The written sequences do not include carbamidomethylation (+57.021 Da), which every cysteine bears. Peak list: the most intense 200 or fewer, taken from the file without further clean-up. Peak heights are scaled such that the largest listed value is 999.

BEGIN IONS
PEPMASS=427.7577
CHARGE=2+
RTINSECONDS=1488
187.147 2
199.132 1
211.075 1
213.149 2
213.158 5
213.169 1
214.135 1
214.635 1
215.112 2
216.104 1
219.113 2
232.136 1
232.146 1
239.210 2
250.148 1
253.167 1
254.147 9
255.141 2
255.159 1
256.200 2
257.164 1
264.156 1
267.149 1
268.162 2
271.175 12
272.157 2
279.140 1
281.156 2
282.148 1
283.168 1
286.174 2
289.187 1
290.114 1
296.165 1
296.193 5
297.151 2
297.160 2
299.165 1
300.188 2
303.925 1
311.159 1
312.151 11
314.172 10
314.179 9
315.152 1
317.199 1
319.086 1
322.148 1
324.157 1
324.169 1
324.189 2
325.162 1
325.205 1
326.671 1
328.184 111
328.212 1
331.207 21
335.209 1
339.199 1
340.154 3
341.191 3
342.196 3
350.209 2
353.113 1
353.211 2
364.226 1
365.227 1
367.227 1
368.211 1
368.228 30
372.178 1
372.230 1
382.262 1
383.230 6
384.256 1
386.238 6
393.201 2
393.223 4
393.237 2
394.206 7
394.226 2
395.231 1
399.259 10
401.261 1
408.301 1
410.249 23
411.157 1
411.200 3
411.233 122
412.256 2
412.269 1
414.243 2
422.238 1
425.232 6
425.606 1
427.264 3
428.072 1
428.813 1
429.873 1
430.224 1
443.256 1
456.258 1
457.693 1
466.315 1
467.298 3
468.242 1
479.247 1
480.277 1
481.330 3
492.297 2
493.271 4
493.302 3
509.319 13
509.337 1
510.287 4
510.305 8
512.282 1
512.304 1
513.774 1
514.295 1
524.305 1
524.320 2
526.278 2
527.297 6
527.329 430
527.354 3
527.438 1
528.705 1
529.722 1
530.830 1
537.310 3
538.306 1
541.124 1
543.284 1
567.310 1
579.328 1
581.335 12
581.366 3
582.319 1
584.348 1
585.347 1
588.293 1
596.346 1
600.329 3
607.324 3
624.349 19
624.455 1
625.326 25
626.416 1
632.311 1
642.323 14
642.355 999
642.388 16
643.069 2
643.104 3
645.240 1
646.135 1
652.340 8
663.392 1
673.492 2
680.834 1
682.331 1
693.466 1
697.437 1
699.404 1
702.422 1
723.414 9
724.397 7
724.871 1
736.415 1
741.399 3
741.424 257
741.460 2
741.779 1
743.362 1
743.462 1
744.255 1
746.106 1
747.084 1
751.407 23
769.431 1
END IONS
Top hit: IVDVPVGR (prob. 99%)
Modifications: none
Chemical formula: C38H67N11O11
Monoisotopic mass: 853.5022 Da
Matched intensity: 84%
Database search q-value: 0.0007
Protein: ATP synthase subunit alpha (atpA, B8H5I2)
Residues: 95-102
Protein's organism: Caulobacter vibrioides
Neutral mass: 853.501 Da
Specificity: one end was not made by the enzyme
Assignments: y3 331.207, y4 2+ 214.635, y5 527.329, y6 642.355, y7 741.424, b2 213.158, b3 328.184, b5 524.305, y2-NH3 215.112, y3-NH3 314.179, y4-H2O 410.249, y4-NH3 411.233, y5-NH3 510.305, y6-H2O 624.349, y6-NH3 625.326, y7-H2O 723.414, y7-NH3 724.397, a3 300.188, internal VDV 314.172

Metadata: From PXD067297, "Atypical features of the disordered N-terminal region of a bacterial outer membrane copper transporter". Sample source (organism): Caulobacter vibrioides NA1000. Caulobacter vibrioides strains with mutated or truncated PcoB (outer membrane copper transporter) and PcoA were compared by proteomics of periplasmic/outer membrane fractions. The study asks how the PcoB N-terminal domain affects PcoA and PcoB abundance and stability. The sample: strain: NA1000; medium: PYE. Digested with trypsin. The instrument in this experiment was timsTOF Pro.